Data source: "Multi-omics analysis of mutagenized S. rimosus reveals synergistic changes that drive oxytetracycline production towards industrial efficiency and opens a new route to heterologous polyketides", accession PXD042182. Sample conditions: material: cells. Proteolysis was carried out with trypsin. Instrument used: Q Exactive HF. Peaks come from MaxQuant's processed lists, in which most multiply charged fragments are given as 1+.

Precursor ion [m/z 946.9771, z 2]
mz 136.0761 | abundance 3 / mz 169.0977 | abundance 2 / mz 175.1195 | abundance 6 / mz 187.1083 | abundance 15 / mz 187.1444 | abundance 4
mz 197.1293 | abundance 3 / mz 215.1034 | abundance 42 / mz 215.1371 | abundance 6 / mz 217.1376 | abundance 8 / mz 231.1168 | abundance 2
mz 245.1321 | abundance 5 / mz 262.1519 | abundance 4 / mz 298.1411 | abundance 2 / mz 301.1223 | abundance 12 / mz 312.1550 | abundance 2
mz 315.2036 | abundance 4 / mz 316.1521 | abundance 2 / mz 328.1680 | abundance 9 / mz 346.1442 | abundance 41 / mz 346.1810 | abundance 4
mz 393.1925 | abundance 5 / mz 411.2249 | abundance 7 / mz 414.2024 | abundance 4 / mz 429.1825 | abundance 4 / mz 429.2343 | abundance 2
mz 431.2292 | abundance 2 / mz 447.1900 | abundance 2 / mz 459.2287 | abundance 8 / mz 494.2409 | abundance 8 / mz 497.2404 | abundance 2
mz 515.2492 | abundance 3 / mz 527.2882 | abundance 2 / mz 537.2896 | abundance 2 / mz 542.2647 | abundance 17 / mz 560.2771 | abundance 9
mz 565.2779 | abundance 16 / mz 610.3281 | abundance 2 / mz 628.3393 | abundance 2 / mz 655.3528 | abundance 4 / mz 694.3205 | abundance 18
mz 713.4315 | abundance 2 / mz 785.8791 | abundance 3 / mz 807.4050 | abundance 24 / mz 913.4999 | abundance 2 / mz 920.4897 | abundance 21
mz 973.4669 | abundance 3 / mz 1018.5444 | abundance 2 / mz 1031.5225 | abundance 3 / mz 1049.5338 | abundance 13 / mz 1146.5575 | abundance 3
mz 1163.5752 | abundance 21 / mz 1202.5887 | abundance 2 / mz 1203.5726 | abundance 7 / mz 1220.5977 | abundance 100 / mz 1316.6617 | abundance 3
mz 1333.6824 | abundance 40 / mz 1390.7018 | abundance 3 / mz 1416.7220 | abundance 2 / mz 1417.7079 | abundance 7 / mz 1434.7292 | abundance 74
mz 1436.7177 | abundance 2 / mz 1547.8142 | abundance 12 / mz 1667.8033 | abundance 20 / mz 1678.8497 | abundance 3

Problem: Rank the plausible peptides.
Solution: DVMITLGNEIIEATMSR
Confidence in the match: 0.99

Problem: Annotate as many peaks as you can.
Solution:
175.1195,y1 +R
262.1519,y2 +S
393.1925,y3 +M
494.2409,y4 +T
565.2779,y5 +A
694.3205,y6 +E
807.4050,y7 +I
920.4897,y8 +I
1049.5338,y9 +E
1163.5752,y10 +N
1220.5977,y11 +G
1333.6824,y12 +L
1434.7292,y13 +T
1547.8142,y14 +I
1678.8497,y15 +M
215.1034,b2 +DV
346.1442,b3 +M
459.2287,b4 +I
560.2771,b5 +T
973.4669,b9
1031.5225,y9-H2O
1146.5575,y10-NH3
1202.5887,y11-H2O
1203.5726,y11-NH3
1316.6617,y12-NH3
1416.7220,y13-H2O
1417.7079,y13-NH3
542.2647,b5-H2O
655.3528,b6-H2O
187.1083,a2
217.1376,MI-CO internal
231.1168,VM internal
245.1321,MI internal
328.1680,MIT-H2O internal
346.1810,MIT internal
414.2024,LGNE internal

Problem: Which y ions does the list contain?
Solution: y1, y2, y3, y4, y5, y6, y7, y8, y9, y10, y11, y12, y13, y14 and y15.

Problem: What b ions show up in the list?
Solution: b2, b3, b4, b5 and b9.

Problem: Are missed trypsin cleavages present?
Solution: Zero.

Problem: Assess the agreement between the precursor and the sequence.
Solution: Computed m/z 946.9764, giving +0.7 ppm error.